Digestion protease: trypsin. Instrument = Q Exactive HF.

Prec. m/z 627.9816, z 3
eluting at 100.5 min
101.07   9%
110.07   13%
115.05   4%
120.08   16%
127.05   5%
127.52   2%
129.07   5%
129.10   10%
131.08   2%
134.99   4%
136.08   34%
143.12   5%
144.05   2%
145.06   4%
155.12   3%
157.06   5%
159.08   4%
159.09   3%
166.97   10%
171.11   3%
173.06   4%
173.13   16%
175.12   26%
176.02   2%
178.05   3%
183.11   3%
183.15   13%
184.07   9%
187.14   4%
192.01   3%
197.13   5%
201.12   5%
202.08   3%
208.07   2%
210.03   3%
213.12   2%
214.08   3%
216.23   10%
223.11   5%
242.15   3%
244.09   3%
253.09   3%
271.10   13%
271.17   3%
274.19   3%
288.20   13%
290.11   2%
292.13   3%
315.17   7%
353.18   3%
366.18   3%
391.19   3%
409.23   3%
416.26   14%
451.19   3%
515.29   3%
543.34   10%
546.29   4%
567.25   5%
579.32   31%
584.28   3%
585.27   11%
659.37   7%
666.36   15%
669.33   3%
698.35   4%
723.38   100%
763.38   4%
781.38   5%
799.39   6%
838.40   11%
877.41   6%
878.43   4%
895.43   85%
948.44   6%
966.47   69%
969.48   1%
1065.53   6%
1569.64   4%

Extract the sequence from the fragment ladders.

With a charge of 3+, the precursor at m/z 627.9816 amounts to 1880.923 Da as a neutral molecule.

From a start of water plus a proton (19.018), the y ions read from the C-terminal end:
y1 175.12: +156.10 = R
y2 288.20: +113.08 = L/I
y3 416.26: +128.06 = Q
y4 579.32: +163.06 = Y
y5 666.36: +87.04 = S
y6 723.38: +57.02 = G
y7 838.40: +115.02 = D
y8 895.43: +57.03 = G
y9 966.47: +71.04 = A
y10 1065.53: +99.06 = V
Whole peptide (MH+) minus the last y ion: 816.40 = a stretch of undetermined residues

b series, N-terminal end first, starting from the mass of a proton (1.007):
b ion 115.05: +114.04 = maybe N, or G + G
b ion 202.08: +87.03 = S

b 202.08 plus y 1065.53 differs from the neutral mass plus two protons by 615.33 = a stretch of undetermined residues

Partial sequence: <gap 114.04>S<gap 615.33>VAGDGSYQLR. Each L may be isoleucine.

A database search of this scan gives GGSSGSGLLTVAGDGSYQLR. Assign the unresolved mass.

114.04: GG, 114.043 by calculation
615.33: SGSGLLT, 615.323 by calculation
Total: 1880.923 Da calculated, 1880.923 Da from the precursor.

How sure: secure
Peaks accounted for:
101.07 imm(Q)
115.05 b2
127.05 int. GS-18
129.07 int. AG
136.08 imm(Y)
143.12 int. GL-28
145.06 int. GS
171.11 int. GL
173.06 int. GD
173.13 int. TV-28
175.12 y1
183.11 int. TV-18
184.07 b3-18
201.12 int. TV
202.08 b3
242.15 int. QL
244.09 int. AGD
271.10 b4-18
271.17 y2-17
288.20 y2
292.13 int. YQ
315.17 int. GSGL
416.26 y3
579.32 y4
585.27 b8-18
666.36 y5
698.35 b9-18
723.38 y6
799.39 b10-18
838.40 y7
877.41 y8-18
895.43 y8
948.44 y9-18
966.47 y9
969.48 b12-18
1065.53 y10